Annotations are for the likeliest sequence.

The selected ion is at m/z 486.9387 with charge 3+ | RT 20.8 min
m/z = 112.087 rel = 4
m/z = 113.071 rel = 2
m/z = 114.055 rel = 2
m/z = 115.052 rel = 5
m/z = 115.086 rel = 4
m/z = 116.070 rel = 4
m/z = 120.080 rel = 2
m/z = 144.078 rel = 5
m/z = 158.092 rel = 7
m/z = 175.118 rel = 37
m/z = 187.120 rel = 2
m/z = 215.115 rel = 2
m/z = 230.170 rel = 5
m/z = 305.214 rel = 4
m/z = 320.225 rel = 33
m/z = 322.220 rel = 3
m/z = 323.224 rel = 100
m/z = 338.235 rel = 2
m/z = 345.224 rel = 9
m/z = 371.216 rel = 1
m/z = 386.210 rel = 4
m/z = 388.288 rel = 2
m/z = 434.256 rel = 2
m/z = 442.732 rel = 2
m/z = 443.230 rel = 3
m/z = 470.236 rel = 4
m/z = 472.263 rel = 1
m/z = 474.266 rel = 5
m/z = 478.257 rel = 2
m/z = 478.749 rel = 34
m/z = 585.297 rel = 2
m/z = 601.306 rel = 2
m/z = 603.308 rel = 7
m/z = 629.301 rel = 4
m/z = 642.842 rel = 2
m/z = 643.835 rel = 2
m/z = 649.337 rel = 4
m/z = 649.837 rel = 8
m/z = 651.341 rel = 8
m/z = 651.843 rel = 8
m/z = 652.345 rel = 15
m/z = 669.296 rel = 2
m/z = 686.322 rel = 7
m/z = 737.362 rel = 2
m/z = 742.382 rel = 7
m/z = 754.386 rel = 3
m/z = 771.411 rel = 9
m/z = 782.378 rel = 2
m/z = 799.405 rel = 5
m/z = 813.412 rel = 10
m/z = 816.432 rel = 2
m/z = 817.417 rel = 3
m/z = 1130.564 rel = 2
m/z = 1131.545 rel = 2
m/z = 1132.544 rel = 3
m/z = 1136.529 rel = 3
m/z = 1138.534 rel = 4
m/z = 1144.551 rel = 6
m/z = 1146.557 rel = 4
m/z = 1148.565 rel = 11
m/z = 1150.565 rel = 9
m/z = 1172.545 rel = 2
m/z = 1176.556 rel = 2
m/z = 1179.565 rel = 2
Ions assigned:
112.087	imm R-17
158.092	y1-17
175.118	y1
305.214	tag ion
434.256	b1
642.842	b6^2
737.362	b4
ID: (tmtpro)-ESSEK(tmtpro)DR, probability 90%
Calculated mass: 1457.7971 Da; Intensity explained: 13%; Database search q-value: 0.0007; From protein: RNA-binding protein with serine-rich domain 1 (RNPS1, Q15287); Position in protein: 51-57; Measured neutral mass: 1457.794 Da; Residues whose order the peaks leave open: S2-E4, K5-D6

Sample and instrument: Source organism: Homo sapiens. The digesting enzyme was trypsin. Spectra from Orbitrap Exploris 480, fragmentation method HCD.